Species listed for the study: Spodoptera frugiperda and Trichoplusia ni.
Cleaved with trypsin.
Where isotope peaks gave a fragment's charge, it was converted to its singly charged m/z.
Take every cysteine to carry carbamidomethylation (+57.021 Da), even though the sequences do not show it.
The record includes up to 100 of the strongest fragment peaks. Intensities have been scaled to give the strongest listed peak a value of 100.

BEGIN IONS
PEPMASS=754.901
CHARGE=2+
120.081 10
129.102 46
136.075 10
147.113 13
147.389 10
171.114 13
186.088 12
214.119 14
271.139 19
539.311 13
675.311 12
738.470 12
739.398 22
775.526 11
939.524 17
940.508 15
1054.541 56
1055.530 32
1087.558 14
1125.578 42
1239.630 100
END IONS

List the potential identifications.
LGVNADSIEATYKK
Certainty: 99%

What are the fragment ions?
129.102 [y1-H2O], 136.075 [Imm-Y], 147.113 [y1], 171.114 [b2], 186.088 [int. NA], 214.119 [int. VN], 271.139 [int. GVN], 539.311 [y4], 739.398 [y6], 939.524 [y8], 1054.541 [y9], 1125.578 [y10], 1239.630 [y11]

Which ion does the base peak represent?
The ion y11 gives the peak at m/z 1239.630; it corresponds to the last 11 residues (NADSIEATYKK), charge 1+.